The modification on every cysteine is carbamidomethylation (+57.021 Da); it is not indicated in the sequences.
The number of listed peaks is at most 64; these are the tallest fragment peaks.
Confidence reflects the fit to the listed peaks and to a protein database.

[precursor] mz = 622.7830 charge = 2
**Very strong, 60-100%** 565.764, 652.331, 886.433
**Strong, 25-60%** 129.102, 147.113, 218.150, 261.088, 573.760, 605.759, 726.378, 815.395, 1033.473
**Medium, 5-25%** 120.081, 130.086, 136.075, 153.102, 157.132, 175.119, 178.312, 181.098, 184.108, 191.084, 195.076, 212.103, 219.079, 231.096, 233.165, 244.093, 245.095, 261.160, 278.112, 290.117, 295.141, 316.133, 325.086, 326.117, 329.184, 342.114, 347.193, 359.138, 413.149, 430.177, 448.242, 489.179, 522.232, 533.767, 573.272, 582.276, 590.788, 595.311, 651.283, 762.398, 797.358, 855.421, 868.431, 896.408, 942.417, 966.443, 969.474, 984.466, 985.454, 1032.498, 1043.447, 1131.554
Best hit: NPM[Oxidation]AYGFTEAK
Conf.: confident
Could also be: none in contention
PTMs: oxidation on M3
Monoisotopic mass: 1243.5543 Da
Backbone bonds with an ion: 10 of 10
Residues the ladder does not order: none
Annotated peaks:
- F immonium, 120.081
- y1-H2O+, 129.102
- y1-NH3+, 130.086
- Y immonium, 136.075
- y1+, 147.113
- a2+, 184.108
- M[Oxidation]A-CO internal, 191.084
- b2-NH3+, 195.076
- b2+, 212.103
- y2+, 218.150
- M[Oxidation]A internal, 219.079
- TE internal, 231.096
- PM[Oxidation] internal, 245.095
- b3-CH4SO+, 295.141
- PM[Oxidation]A internal, 316.133
- y3-H2O+, 329.184
- b3-NH3+, 342.114
- y3+, 347.193
- b3+, 359.138
- b4-NH3+, 413.149
- b4+, 430.177
- y4+, 448.242
- y10-CH4SO++, 533.767
- y10++, 565.764
- precursor-CH4SO++, 590.788
- y5+, 595.311
- y6+, 652.331
- y7+, 815.395
- y8-H2O+, 868.431
- y8+, 886.433
- y9-CH4SO+, 969.474
- y9+, 1033.473

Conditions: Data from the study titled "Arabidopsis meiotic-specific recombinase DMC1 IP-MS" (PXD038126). The sample derives from Arabidopsis thaliana. The study searched for regulators of the meiotic recombinase DMC1 stability in Arabidopsis by anti-FLAG immunoprecipitation-mass spectrometry of DMC1-FLAG transgenic plants, with empty-vector (FLAG) plants used to remove background interactors. Candidate interactors were analysed for GO enrichment and DMC1 ubiquitination sites were mapped. Anti-FLAG immunoprecipitation; reduction with DTT, acrylamide alkylation, FASP trypsin digestion; nanoLC (EASY-nLC 1200, C18) coupled to Orbitrap Fusion Lumos, HCD data-dependent MS/MS; Proteome Discoverer/Mascot search with lysine ubiquitination. The sample: treatment: anti-FLAG immunoprecipitation. Proteins were digested with trypsin. How were the spectra acquired? On Orbitrap Fusion Lumos, using HCD.